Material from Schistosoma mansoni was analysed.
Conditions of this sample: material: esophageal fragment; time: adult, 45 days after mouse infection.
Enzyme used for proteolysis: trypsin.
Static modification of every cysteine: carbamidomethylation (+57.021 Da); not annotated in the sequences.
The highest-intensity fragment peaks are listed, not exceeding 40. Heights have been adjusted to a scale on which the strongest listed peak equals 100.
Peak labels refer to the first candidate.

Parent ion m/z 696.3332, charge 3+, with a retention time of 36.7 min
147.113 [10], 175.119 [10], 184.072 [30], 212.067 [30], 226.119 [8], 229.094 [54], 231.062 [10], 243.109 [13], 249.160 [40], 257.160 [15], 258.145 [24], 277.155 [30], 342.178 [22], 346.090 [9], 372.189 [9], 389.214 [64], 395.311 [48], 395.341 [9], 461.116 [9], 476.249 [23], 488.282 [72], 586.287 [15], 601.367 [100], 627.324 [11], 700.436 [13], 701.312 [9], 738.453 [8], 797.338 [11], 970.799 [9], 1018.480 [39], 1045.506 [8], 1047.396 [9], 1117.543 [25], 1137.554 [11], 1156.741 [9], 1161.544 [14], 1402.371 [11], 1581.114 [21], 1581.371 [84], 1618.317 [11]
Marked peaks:
ion	m/z
y1	147.113
b2-NH3	212.067
b2	229.094
DD internal	231.062
NQ internal	243.109
y2-H2O	257.160
y2-NH3	258.145
b3	342.178
DDD internal	346.090
y3-NH3	372.189
y3	389.214
DDDD internal	461.116
y4	488.282
y5	601.367
y6	700.436
b7-NH3	797.338
y9	1045.506
Peptide candidates:
1. NNIDNKDIDDDDVIVNQK (prob. 0.90)
Modifications: none | Monoisotopic mass: 2085.9815 Da | Bonds covered: 8 of 17 | Protein: Homeobox protein six-related (A0A3Q0KVJ6) | Taxon: Schistosoma mansoni | Precursor neutral mass: 2085.978 Da | Stretches of unproven order: D4-D9, N16-Q17